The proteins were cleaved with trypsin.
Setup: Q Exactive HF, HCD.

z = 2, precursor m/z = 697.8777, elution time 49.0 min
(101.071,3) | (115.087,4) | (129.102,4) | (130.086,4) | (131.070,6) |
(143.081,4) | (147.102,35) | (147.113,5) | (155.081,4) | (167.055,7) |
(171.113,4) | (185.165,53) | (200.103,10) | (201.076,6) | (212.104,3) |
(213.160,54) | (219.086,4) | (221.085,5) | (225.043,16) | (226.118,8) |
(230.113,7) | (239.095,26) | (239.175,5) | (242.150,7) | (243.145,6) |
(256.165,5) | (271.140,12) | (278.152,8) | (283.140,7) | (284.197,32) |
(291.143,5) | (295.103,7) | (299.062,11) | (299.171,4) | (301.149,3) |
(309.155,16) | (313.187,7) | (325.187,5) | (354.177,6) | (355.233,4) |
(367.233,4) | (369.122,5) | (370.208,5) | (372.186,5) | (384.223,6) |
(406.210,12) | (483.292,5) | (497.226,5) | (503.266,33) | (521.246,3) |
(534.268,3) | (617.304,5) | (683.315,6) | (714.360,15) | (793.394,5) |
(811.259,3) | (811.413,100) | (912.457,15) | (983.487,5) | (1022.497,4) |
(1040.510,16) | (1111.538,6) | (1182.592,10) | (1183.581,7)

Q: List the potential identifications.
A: LVAAGATPPNPQMK 99%

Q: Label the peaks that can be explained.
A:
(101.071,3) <Imm-Q> | (115.087,4) <int(AA-28)> | (129.102,4) <y1-18> | (130.086,4) <y1-17> | (131.070,6) <?> |
(143.081,4) <int(AA)> | (147.102,35) <?> | (147.113,5) <y1> | (155.081,4) <?> | (167.055,7) <?> |
(171.113,4) <int(VA)> | (185.165,53) <a2> | (200.103,10) <int(AAG)> | (201.076,6) <?> | (212.104,3) <int(PN)> |
(213.160,54) <b2> | (219.086,4) <?> | (221.085,5) <?> | (225.043,16) <?> | (226.118,8) <int(PQ)> |
(230.113,7) <int(GAT)> | (239.095,26) <?> | (239.175,5) <?> | (242.150,7) <int(VAA)> | (243.145,6) <?> |
(256.165,5) <?> | (271.140,12) <int(AAGA)> | (278.152,8) <y2> | (283.140,7) <?> | (284.197,32) <b3> |
(291.143,5) <?> | (295.103,7) <?> | (299.062,11) <?> | (299.171,4) <int(VAAG)> | (301.149,3) <int(AGAT)> |
(309.155,16) <int(PPN)> | (313.187,7) <?> | (325.187,5) <?> | (354.177,6) <?> | (355.233,4) <b4> |
(367.233,4) <?> | (369.122,5) <?> | (370.208,5) <?> | (372.186,5) <?> | (384.223,6) <?> |
(406.210,12) <y3> | (483.292,5) <b6> | (497.226,5) <?> | (503.266,33) <y4> | (521.246,3) <?> |
(534.268,3) <int(PPNPQ)> | (617.304,5) <y5> | (683.315,6) <?> | (714.360,15) <y6> | (793.394,5) <?> |
(811.259,3) <?> | (811.413,100) <y7> | (912.457,15) <y8> | (983.487,5) <y9> | (1022.497,4) <y10-18> |
(1040.510,16) <y10> | (1111.538,6) <?> | (1182.592,10) <y12> | (1183.581,7) <?>

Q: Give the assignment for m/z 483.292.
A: At m/z 483.292: b6, corresponding to the first 6 residues (LVAAGA), charge 1+.

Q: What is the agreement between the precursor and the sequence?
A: The calculated m/z equals 697.8767; accordingly, the error equals +1.5 ppm.

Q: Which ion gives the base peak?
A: It is y7 at m/z 811.413: the last 7 residues (PPNPQMK), charge 1+.

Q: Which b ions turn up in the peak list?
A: b2, b3, b4 and b6.